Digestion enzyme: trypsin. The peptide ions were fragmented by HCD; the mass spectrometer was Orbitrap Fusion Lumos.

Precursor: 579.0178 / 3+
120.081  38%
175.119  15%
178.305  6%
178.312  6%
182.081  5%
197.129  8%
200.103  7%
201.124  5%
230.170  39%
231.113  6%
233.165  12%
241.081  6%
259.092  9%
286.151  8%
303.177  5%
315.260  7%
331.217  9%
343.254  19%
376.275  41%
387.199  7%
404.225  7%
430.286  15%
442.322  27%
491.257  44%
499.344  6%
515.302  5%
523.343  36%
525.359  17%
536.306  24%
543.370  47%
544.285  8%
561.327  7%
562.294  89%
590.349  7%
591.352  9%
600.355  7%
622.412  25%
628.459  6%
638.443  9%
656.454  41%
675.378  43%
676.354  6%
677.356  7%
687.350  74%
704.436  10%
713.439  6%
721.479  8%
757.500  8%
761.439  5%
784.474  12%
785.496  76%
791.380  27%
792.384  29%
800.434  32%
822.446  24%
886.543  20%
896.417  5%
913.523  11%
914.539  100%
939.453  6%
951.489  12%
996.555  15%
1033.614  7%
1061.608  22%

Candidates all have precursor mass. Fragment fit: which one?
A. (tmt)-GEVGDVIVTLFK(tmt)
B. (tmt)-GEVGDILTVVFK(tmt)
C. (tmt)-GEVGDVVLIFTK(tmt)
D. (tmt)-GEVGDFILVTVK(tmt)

Choose B, (tmt)-GEVGDILTVVFK(tmt).

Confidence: 99%
Explained peaks: {"120.081": "imm F", "230.170": "cleaved tag", "376.275": "y1", "515.302": "b3", "523.343": "y2", "622.412": "y3", "687.350": "b5", "721.479": "y4", "800.434": "b6", "913.523": "b7", "996.555": "b8-H2O"}